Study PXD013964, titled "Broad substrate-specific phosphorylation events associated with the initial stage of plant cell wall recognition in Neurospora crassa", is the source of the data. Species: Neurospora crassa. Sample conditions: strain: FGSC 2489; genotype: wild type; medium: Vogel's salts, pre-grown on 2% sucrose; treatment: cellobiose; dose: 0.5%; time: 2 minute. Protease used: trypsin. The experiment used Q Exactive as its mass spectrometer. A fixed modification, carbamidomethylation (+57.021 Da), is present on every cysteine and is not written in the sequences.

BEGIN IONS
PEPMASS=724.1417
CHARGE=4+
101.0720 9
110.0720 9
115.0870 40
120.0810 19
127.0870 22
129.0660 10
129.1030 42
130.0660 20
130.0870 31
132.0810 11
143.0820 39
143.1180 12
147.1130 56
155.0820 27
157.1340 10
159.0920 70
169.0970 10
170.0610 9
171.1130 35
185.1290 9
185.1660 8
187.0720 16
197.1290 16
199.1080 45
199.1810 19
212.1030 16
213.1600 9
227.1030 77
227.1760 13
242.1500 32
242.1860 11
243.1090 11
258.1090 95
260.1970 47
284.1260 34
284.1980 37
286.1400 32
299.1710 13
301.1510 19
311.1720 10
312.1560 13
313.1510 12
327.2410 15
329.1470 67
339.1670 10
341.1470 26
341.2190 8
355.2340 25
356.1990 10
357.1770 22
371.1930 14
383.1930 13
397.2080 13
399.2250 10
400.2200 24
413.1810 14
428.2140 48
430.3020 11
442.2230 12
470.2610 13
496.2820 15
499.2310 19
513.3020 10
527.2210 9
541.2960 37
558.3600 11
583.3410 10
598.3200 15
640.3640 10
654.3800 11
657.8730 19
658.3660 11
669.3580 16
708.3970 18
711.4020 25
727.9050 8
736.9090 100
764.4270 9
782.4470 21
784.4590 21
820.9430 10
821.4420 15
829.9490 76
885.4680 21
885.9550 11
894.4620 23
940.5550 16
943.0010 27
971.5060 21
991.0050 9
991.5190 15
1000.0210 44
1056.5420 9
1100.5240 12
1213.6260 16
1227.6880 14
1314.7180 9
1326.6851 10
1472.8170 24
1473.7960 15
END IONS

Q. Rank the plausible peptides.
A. {"AADAVLLGAIGGPEWGTSSTVRPEQGLLK": "99%"}

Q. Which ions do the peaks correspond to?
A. 101.0720 [immonium Q] | 115.0870 [a2] | 127.0870 [internal-GP-CO] | 129.0660 [internal-GA] | 129.1030 [y1-H2O] | 130.0870 [y1-NH3] | 143.0820 [b2] | 143.1180 [internal-AV-CO] | 147.1130 [y1] | 155.0820 [internal-GP] | 157.1340 [internal-AI-CO] | 159.0920 [immonium W] | 171.1130 [internal-AV] | 185.1290 [internal-AI] | 185.1660 [internal-VL-CO] | 187.0720 [internal-AD] | 199.1080 [internal-PE-CO] | 199.1810 [internal-LL-CO] | 212.1030 [internal-GGP] | 213.1600 [internal-VL] | 227.1030 [internal-PE] | 227.1760 [internal-LL] | 242.1500 [internal-LGA] | 242.1860 [y2-H2O] | 258.1090 [b3] | 260.1970 [y2] | 284.1260 [internal-GPE] | 284.1980 [internal-AVL] | 286.1400 [internal-DAV] | 299.1710 [internal-QGL] | 301.1510 [a4] | 329.1470 [b4] | 341.1470 [internal-GGPE] | 355.2340 [internal-LLGA] | 357.1770 [internal-ADAV] | 399.2250 [internal-DAVL] | 400.2200 [a5] | 413.1810 [internal-PEW] | 428.2140 [b5] | 430.3020 [y4] | 513.3020 [a6] | 541.2960 [b6] | 558.3600 [y5] | 654.3800 [b7] | 657.8730 [y12++] | 708.3970 [y13++] | 711.4020 [b8] | 727.9050 [y14-H2O++] | 736.9090 [y14++] | 764.4270 [b9-H2O] | 782.4470 [b9] | 784.4590 [y7] | 820.9430 [y15-H2O++] | 821.4420 [y15-NH3++] | 829.9490 [y15++] | 885.4680 [y16-H2O++] | 885.9550 [y16-NH3++] | 894.4620 [y16++] | 940.5550 [y8] | 943.0010 [y17++] | 971.5060 [y18++] | 991.0050 [y19-H2O++] | 991.5190 [y19-NH3++] | 1000.0210 [y19++] | 1056.5420 [y20++] | 1227.6880 [y11] | 1314.7180 [y12] | 1472.8170 [y14]

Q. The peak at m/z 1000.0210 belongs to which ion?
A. The peak at m/z 1000.0210 is the ion y19++, which here means the last 19 residues (GGPEWGTSSTVRPEQGLLK), charge 2+.

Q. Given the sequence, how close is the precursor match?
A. Against the calculated m/z of 724.1409, the error is +1.1 ppm.